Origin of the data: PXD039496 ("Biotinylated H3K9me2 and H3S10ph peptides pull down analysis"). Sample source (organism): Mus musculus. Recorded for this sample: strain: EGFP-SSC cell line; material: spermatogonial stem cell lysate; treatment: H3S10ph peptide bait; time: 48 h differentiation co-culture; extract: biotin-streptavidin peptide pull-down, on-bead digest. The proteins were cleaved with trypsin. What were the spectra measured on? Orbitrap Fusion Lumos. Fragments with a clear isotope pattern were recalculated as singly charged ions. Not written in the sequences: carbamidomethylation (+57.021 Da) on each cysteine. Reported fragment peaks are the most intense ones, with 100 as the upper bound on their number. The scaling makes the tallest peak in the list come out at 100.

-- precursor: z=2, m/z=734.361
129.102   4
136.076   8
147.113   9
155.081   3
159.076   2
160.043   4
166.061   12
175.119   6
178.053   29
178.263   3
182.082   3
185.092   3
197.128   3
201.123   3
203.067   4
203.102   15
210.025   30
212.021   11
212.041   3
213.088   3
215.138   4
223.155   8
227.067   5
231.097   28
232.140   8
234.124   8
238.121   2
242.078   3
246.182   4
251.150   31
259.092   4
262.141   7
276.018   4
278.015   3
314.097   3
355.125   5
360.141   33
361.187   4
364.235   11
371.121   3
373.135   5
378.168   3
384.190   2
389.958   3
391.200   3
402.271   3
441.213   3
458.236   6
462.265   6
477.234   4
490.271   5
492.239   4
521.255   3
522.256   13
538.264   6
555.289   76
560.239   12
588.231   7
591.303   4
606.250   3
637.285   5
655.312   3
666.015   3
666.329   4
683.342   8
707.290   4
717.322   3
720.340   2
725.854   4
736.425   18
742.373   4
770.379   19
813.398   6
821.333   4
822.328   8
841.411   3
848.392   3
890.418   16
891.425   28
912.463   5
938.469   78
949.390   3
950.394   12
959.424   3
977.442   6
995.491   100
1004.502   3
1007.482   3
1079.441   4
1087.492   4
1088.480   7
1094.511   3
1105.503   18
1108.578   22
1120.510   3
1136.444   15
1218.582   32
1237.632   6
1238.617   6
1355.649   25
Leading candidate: TEELGPASQPPEGR (confident, 99%)
PTMs: none
Molecular formula: C61H98N18O24
Share of listed intensity explained: 43%
Protein match: Retinoic acid-induced protein 1 (Rai1, Q61818)
Protein's organism: Mus musculus
Observed mass: 1466.707 Da
Peak annotations:
175.119: y(1) +R
232.140: y(2) +G
361.187: y(3) +E
458.236: y(4) +P
555.289: y(5) +P
683.342: y(6) +Q
770.379: y(7) +S
841.411: y(8) +A
938.469: y(9) +P
995.491: y(10) +G
1108.578: y(11) +L
231.097: b(2) +TE
360.141: b(3) +E
441.213: y(4)-NH3
538.264: y(5)-NH3
213.088: b(2)-H2O
203.102: a(2)
155.081: internal GP
159.076: internal AS
259.092: internal EE
384.190: internal PASQ